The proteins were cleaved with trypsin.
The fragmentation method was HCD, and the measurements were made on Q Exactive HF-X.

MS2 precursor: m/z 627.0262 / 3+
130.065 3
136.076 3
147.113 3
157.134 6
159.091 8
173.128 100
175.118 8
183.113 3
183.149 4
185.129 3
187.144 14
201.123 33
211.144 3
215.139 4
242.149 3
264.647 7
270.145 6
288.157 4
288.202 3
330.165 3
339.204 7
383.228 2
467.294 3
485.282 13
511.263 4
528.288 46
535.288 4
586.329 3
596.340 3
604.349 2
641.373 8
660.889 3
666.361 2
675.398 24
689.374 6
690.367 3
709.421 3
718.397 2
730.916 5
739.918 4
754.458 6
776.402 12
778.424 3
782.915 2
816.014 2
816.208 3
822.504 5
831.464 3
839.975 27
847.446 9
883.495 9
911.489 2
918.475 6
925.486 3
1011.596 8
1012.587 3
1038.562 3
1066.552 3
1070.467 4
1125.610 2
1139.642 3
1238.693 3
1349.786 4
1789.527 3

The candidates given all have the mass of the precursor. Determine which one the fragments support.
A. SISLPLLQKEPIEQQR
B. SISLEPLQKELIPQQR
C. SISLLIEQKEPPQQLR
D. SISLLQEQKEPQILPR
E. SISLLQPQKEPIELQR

B, sequence SISLEPLQKELIPQQR.

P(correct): 99%
Identified fragments: a2 (173.13), y1 (175.12), b2-H2O (183.11), internal PL-CO (183.15), b2 (201.12), internal PL (211.14), internal LQ (242.15), y4^2 (264.65), b3-H2O (270.15), b3 (288.16), internal SLE (330.17), internal PLQ (339.20), b4-H2O (383.23), internal PLQK (467.29), y4-NH3 (511.26), y4 (528.29), internal PLQKE (596.34), y5 (641.37), y11^2 (675.40), internal PLQKEL (709.42), y12-H2O^2 (730.92), y12^2 (739.92), y6 (754.46), y14-NH3^2 (831.46), y14^2 (839.98), y7 (883.50), y8 (1011.60), b10 (1125.61), y9 (1139.64), b11 (1238.69), y11 (1349.79)